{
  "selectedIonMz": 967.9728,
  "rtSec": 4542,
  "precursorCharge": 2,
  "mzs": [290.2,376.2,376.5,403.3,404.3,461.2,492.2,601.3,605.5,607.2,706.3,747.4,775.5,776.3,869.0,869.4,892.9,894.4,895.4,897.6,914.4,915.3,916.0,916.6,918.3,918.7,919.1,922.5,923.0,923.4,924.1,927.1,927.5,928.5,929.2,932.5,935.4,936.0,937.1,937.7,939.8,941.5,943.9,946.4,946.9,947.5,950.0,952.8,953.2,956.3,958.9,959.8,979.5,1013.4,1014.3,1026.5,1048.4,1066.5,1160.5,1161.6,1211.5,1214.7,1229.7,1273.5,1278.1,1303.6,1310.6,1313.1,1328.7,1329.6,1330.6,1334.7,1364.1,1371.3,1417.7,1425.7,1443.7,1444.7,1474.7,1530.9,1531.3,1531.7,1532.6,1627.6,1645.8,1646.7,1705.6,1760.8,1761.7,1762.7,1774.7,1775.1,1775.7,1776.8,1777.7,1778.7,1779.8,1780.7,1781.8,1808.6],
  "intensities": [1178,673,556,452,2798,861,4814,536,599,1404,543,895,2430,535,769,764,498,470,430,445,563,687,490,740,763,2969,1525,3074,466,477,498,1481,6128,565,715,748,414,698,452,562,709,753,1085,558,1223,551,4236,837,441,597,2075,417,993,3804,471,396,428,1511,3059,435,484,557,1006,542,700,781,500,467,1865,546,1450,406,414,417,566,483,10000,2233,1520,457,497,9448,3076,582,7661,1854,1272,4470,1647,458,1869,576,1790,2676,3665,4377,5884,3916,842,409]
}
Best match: [TMTpro]-VGGSGLFGSYVDSDDR
Certainty: confident
Modifications: a TMTpro tag on the N-terminus; Calculated monoisotopic mass: 1933.9342 Da; Precursor error: -1.6 ppm; Matched intensity: 55%; Source protein: Peptidase, M13 family (PepO) (KY5_7856, A0A291QN07); Taxon: Streptomyces formicae; Neutral mass: 1933.931 Da
Ion assignments:
1443.7: b12
1531.7: y15
1645.8: b14
492.2: y4
1760.8: b15
1013.4: y9
1532.6: y15 13C
922.5: b7
1160.5: y10
404.3: b1
775.5: b6
1444.7: b12 13C
958.9: parent-H2O^2
1328.7: b11
1646.7: b14 13C
1761.7: b15 13C
1474.7: y14
1066.5: b9
1330.6: y12
607.2: y5
290.2: y2
1229.7: b10
979.5: b8
747.4: a6
461.2: b2
869.4: y7
376.2: a1
605.5: b4
956.3: y8
1417.7: y13
1329.6: b11 13C
706.3: y6
1273.5: y11
776.3: b6 13C
1310.6: b11-H2O
1211.5: b10-H2O
1425.7: b12-H2O
1014.3: y9 13C
1530.9: b13
1161.6: y10 13C

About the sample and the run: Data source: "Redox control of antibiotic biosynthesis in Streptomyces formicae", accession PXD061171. The sample was obtained from Streptomyces formicae. Recorded for this sample: material: whole-cell biomass; medium: SFM agar; time: 5 days growth. Cleaved with trypsin. Fragmentation was carried out by CID, with Orbitrap Eclipse as the instrument. MS2 resolution: low (0.5 m/z tolerance).